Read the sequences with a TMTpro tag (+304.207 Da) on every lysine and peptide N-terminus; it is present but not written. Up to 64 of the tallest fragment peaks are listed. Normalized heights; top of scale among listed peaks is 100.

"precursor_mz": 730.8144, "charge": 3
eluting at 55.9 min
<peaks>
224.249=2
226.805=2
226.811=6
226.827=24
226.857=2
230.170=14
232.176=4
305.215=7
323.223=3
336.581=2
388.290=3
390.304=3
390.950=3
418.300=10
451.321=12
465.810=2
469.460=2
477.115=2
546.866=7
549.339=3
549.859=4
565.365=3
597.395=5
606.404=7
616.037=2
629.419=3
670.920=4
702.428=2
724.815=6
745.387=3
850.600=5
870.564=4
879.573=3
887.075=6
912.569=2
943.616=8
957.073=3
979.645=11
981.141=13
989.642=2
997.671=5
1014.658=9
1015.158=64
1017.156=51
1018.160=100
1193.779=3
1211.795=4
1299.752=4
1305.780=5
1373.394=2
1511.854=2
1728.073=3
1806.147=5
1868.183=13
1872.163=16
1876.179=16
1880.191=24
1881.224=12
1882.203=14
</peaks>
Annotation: 451.321 = y1 | 997.671 = y4 | 549.859 = y5^2+ | 1211.795 = y6 | 606.404 = y6^2+ | 670.920 = y7^2+ | 887.075 = y8^2+ | 418.300 = b1 | 850.600 = b2 | 979.645 = b3 | 546.866 = b4^2+ | 1193.779 = b5 | 597.395 = b5^2+ | 870.564 = b8^2+ | 390.304 = a1 | 724.815 = precursor-H2O^3+ | 305.215 = tag ion
ID: LKEITGGKK, probability 99%
Elemental formula: C75[13C]28H180N16[15N]8O25; Theoretical neutral mass: 2189.4254 Da; Mass error: -1.8 ppm; Bonds covered: 6 of 8; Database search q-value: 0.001; Residues whose order the peaks leave open: G6-K8

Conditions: Enzymatic digestion was performed using trypsin. Source instrument: Orbitrap Fusion Lumos.